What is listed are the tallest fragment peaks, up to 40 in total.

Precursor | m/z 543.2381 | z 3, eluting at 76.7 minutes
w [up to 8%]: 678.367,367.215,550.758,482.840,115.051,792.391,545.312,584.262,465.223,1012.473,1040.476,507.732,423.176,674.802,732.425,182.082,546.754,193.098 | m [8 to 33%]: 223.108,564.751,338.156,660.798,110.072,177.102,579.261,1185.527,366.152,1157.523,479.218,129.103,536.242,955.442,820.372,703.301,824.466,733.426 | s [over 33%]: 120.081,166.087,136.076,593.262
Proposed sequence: GGGGHGSSRGFGGGGYGGF (confident, 99%)
Elemental formula: C69H94N24O23 | Precursor error: +0.1 ppm | Share of listed intensity explained: 75% | Cleavages seen: 11 of 18 | From protein: ATP-dependent RNA helicase DDX3X (DDX3X, O00571) | Organism: Homo sapiens | Observed mass: 1626.692 Da
Peak labels: 166.09 = y1; 223.11 = y2; 115.05 = b2; 366.15 = b5; 423.18 = b6; 479.22 = b11^2; 507.73 = b12^2; 536.24 = b13^2; 564.75 = b14^2; 1185.53 = b15; 593.26 = b15^2; 674.80 = b16^2; 703.30 = b17^2; 550.76 = y12-H2O^2; 584.26 = b15-H2O^2; 338.16 = a5; 1157.52 = a15; 110.07 = immonium H; 120.08 = immonium F; 136.08 = immonium Y

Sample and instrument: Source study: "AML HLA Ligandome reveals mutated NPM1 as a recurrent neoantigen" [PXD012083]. Sample from Homo sapiens. Conditions of this sample: material: peripheral blood mononuclear cells; clinical group: acute myeloid leukemia; extract: HLA-bound peptides (immunoprecipitation). Which protease was used? None; the peptides were measured undigested. The experiment used HCD for fragmentation.